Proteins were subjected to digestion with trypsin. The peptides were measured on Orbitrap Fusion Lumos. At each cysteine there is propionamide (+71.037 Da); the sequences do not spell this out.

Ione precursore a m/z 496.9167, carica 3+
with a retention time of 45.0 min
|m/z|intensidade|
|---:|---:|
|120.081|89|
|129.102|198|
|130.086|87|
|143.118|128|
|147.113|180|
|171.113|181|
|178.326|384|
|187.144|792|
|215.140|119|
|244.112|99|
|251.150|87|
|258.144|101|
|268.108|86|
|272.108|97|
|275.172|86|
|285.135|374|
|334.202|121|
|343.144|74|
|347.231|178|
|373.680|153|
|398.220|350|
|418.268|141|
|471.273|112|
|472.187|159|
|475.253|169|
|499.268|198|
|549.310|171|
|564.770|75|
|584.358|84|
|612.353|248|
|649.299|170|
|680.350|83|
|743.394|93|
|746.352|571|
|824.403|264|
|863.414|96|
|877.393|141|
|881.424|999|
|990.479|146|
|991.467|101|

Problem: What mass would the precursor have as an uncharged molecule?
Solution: 1487.728 Da, i.e. (m/z − 1.00728) × 3.

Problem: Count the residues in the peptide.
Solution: Residue count: 12.

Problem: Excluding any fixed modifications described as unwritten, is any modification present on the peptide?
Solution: None.

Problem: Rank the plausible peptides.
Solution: TIFHLMPCAEQK
P(correct): 0.99

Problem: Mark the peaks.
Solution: 120.081 F immonium, 129.102 y1-H2O, 130.086 y1-NH3, 147.113 y1, 187.144 a2, 215.140 b2, 244.112 int. PC-CO, 251.150 int. HL, 258.144 y2-NH3, 272.108 int. PC, 275.172 y2, 285.135 int. FH, 343.144 int. PCA, 373.680 y6^2, 398.220 int. IFH, 471.273 a4, 472.187 int. PCAE, 475.253 y4, 499.268 b4, 584.358 a5, 612.353 b5, 649.299 y5, 743.394 b6, 746.352 y6, 877.393 y7, 990.479 y8